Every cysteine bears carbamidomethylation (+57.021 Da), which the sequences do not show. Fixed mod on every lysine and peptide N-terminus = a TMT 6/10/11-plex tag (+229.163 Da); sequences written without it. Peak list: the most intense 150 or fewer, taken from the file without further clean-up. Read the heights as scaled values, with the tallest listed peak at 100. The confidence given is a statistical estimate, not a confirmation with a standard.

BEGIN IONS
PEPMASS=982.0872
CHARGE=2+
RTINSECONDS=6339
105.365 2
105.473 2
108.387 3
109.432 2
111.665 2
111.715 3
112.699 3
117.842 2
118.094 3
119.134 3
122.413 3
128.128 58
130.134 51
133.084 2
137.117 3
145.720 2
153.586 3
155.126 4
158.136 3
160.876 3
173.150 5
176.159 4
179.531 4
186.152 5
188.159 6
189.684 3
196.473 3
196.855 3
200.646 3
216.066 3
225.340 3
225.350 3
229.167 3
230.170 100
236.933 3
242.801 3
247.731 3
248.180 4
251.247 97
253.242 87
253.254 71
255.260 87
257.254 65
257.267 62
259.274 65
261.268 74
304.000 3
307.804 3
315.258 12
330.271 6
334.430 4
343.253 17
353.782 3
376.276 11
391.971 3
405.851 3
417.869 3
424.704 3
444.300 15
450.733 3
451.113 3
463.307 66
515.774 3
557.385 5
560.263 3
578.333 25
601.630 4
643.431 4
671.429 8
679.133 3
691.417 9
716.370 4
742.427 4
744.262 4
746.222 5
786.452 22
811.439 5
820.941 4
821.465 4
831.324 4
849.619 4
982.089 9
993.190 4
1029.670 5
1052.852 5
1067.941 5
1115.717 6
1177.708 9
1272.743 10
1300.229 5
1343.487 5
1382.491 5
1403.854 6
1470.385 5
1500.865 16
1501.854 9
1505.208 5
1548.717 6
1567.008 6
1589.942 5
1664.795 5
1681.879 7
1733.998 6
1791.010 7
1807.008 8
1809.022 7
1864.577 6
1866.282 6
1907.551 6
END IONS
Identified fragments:
tag reporter	128.128
tag reporter	130.134
intact tag	230.170
a1	315.258
b1	343.253
y1	376.276
b2	444.300
y2	463.307
b3	557.385
y3	578.333
a4	643.431
b4	671.429
y4	691.417
b9-NH3++	742.427
b5	786.452
precursor++	982.089
y6	1177.708
b7	1272.743
b9	1500.865
Call: LTLNDKEIN(deam)SK
Confidence: 99%
Mods: deamidation on N9
Intensity explained: 32%
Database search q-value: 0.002
Protein match: VWFD domain-containing protein (MGAL_10B092382A, A0A8B6HNF8)
Observed mass: 1962.160 Da
Order not fixed by the main ion series: K6-E7

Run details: The biological source of the sample is Mytilus galloprovincialis. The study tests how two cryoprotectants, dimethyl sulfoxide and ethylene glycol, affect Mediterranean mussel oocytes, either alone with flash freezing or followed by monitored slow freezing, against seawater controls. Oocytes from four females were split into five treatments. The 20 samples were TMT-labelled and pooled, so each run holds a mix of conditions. Experimental condition: material: oocytes; multiplexed conditions: seawater control, DMSO 1.5 M, ethylene glycol 1.5 M, each cryoprotectant with flash freezing or monitored slow freezing; fraction: 5. Enzymatic digestion was performed using trypsin. Which instrument? LTQ Orbitrap Elite.